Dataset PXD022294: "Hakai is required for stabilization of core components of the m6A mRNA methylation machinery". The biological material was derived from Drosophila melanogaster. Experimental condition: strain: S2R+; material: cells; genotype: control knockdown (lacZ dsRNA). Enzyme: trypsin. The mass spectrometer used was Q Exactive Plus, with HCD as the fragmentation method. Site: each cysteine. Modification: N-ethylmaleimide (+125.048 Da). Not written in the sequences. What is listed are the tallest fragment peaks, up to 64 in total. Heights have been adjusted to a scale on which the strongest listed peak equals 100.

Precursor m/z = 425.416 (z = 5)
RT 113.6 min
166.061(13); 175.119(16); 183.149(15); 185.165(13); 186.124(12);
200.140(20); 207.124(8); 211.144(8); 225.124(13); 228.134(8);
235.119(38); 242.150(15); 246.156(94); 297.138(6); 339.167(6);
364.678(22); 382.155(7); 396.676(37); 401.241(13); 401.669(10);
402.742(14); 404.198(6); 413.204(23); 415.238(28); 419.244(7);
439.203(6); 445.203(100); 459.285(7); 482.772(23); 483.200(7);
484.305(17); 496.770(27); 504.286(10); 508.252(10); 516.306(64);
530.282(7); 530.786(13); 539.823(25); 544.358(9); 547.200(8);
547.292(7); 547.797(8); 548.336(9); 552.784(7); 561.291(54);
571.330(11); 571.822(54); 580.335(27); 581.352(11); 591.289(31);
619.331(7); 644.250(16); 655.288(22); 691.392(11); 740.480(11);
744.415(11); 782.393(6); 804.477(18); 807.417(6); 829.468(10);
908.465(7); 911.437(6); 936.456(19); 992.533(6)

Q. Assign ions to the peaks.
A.
  175.119 y1 +R
  246.156 y2 +A
  508.252 y4 +FD
  655.288 y5 +M[Oxidation]
  396.676 y6²⁺ +H
  445.203 y7²⁺ +P
  297.138 y7³⁺
  186.124 b2 +GK
  619.331 b5 +NYR
  829.468 b7 +PL
  415.238 b7²⁺
  992.533 b8 +Y
  496.770 b8²⁺
  561.291 b9²⁺ +E
  591.289 y5-CH4SO
  364.678 y6-CH4SO²⁺
  413.204 y7-CH4SO²⁺
  382.155 internal PHM[Oxidation]
  547.200 internal HM[Oxidation]FD
  644.250 internal PHM[Oxidation]FD

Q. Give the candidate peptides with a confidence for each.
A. GKNYRPLYEIPHM[Oxidation]FDAR (0.99)

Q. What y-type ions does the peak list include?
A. y1, y2, y4, y5, y6 and y7.

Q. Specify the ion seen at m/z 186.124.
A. m/z 186.124 is due to b2, that is, the first 2 residues (GK), charge 1+.